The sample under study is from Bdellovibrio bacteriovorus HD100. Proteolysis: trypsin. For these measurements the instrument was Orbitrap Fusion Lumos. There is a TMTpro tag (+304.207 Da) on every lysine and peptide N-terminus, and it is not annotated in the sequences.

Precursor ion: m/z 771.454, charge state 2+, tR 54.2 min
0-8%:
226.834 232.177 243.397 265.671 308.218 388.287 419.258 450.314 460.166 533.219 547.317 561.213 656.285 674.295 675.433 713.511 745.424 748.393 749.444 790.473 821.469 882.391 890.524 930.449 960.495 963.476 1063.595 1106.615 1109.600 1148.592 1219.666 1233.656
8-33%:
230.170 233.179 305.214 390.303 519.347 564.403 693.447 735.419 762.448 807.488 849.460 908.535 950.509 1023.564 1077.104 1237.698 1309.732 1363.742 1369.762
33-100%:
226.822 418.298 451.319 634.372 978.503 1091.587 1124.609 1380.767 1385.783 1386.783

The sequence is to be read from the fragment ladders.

A precursor at m/z 771.454 with charge 2+ means a neutral mass of 1540.893 Da.

y ions: C-terminus first, starting mass water plus a proton (19.018):
y1 451.319: +432.301 = K(+304.21)
y2 564.403: +113.084 = L/I
y3 693.447: +129.044 = E
y4 807.488: +114.041 = N
y5 908.535: +101.047 = T
y6 1023.564: +115.029 = D
y7 1124.609: +101.045 = T
Mass difference, last y ion to MH+: 417.29 = L/I with the terminal +304.21

The b ions, taken from the N-terminus, build up from a proton (1.007):
b1 418.298: +417.291 = L/I with the terminal +304.21
b2 519.347: +101.049 = T
b3 634.372: +115.025 = D
b4 735.419: +101.047 = T
b5 849.460: +114.041 = N
b6 978.503: +129.043 = E
b7 1091.587: +113.084 = L/I
Between the last b ion and the whole peptide (MH+ - H2O): 432.30 = K(+304.21)

Match: ITDTNEIK, calculated mass 1540.896 Da. The mass differences alone cannot distinguish L from I.

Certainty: 99%
Fragment matches: 451.32 y1, 978.50 b6, 418.30 b1, 634.37 b3, 1091.59 b7, 1124.61 y7, 908.54 y5, 390.30 a1, 305.21 whole tag, 564.40 y2, 849.46 b5, 762.45 precursor-H2O++, 519.35 b2, 807.49 y4, 1023.56 y6, 735.42 b4, 693.45 y3, 950.51 a6, 1063.60 a7, 675.43 y3-H2O, 821.47 a5, 960.50 b6-H2O, 890.52 y5-H2O, 460.17 DTNE internal